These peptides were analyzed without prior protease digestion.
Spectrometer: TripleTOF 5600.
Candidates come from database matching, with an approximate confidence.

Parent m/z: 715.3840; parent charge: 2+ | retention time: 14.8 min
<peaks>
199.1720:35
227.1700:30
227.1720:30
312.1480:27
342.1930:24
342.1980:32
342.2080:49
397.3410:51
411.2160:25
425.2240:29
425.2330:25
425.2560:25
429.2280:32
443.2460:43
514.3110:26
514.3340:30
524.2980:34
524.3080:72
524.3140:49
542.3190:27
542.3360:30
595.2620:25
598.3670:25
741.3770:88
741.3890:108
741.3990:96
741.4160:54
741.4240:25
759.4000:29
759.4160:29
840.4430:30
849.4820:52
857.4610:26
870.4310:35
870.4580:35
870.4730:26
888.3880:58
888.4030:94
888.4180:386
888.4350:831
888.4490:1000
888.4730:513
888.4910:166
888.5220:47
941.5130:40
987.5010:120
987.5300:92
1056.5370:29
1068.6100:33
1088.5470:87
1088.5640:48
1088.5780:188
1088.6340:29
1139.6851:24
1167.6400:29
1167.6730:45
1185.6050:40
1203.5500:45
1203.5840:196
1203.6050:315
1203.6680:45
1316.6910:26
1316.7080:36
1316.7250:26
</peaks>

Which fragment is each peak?
888.4490 y8 | 987.5010 y9 | 1088.5640 y10 | 1203.5840 y11 | 1316.6910 y12 | 227.1720 b2 | 342.1980 b3 | 443.2460 b4 | 542.3190 b5 | 1068.6100 b10 | 1167.6730 b11 | 870.4310 y8-H2O | 1185.6050 y11-H2O | 425.2330 b4-H2O | 524.3080 b5-H2O | 1139.6851 a11 | 429.2280 internal LDTV

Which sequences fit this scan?
LLDTVPVRSSVDE
Conf.: confident, 99%
Competing matches: nothing close

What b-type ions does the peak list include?
b2, b3, b4, b5, b10 and b11.

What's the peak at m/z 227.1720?
The signal at m/z 227.1720 is annotated b2: the first 2 residues (LL), charge 1+.